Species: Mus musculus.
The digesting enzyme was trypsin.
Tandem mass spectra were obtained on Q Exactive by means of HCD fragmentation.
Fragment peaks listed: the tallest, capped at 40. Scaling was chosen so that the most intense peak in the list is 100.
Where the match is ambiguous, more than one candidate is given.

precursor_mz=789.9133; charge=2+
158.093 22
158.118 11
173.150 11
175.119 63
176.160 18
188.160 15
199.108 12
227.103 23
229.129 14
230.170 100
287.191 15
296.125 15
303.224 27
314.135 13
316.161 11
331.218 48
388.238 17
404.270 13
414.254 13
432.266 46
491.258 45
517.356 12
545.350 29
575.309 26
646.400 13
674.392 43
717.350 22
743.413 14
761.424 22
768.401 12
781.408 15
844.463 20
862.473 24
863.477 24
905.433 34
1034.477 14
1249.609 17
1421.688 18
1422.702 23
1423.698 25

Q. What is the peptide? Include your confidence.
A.
1. (tmt)-TTLESTPESASAR [99%]

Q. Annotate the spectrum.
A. 175.119 [y1] | 491.258 [y5] | 717.350 [y7] | 905.433 [y9] | 1034.477 [y10] | 331.218 [b1] | 432.266 [b2] | 545.350 [b3] | 674.392 [b4] | 761.424 [b5] | 862.473 [b6] | 158.093 [y1-NH3] | 229.129 [y2-NH3] | 316.161 [y3-NH3] | 414.254 [b2-H2O] | 743.413 [b5-H2O] | 844.463 [b6-H2O] | 303.224 [a1] | 404.270 [a2] | 517.356 [a3] | 646.400 [a4] | 199.108 [TP internal] | 227.103 [PE internal] | 296.125 [PES-H2O internal] | 314.135 [PES internal] | 230.170 [intact tag] | 863.477 [b6 iso1]

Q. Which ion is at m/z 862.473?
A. Peak m/z 862.473 -> b6: the first 6 residues (TTLEST), charge 1+.